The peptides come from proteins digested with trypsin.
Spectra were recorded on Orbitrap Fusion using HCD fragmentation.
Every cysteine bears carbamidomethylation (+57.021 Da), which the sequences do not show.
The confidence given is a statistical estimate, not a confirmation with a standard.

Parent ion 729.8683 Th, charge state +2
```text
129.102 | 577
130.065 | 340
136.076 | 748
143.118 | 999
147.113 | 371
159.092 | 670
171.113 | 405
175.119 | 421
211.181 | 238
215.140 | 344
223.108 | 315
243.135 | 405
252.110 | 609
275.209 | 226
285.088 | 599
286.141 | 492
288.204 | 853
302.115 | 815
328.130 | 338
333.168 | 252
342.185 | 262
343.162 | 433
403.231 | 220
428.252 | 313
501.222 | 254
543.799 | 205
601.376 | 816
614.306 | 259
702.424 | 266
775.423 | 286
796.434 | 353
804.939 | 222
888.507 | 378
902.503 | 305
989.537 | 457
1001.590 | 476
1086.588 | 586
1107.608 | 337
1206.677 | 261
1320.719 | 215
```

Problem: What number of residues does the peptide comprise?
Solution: Residue count: 13.

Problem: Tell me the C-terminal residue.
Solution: K (lysine).

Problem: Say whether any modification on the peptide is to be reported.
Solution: The answer is no.

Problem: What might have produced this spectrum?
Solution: WDAPSAETPLMIK
Conf.: very strong

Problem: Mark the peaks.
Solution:
y1-H2O: 129.102
y1: 147.113
immonium W: 159.092
b2: 302.115
internal-PLM: 342.185
y10++: 543.799
y5: 601.376
y6: 702.424
y8: 902.503
y9: 989.537
y10: 1086.588
Probable co-eluting peptide: GIDGILIEEEIKK (2+, m/z 728.91): b2 171.113, y2 275.209, b3 286.141, b4 343.162, y6 775.423, y7 888.507, y8 1001.590